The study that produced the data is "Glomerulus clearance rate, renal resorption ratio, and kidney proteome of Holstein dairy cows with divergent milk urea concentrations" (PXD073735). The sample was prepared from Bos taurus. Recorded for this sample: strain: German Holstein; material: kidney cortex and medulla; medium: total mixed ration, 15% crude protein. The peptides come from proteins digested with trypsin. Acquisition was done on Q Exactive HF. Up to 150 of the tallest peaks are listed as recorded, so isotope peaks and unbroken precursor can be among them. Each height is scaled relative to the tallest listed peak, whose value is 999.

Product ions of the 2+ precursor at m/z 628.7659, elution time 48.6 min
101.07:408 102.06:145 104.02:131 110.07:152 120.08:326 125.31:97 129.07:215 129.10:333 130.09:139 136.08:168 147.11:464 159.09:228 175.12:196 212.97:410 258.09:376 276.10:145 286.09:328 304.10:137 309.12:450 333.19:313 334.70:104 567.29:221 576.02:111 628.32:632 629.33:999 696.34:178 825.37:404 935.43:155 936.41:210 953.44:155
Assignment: EC[Propionamide]QEESFWK
Confidence: confident, 99%
Intensity explained: 51% | Source protein: OCIA domain-containing protein 2 (OCIAD2, Q3SYY7) | Taxon: Bos taurus | Measured neutral mass: 1255.517 Da | Order taken from the database: E1-C2, S6-F7
Fragment assignments: y1 = 147.11, immonium Q = 101.07, y6 = 825.37, y1-H2O = 129.10, b2-H2O = 286.09, immonium F = 120.08, y2 = 333.19, immonium W = 159.09, y4 = 567.29, y7-NH3 = 936.41, y5 = 696.34, y7 = 953.44, y7-H2O = 935.43, a1 = 102.06, a2 = 276.10, y1-NH3 = 130.09, b2 = 304.10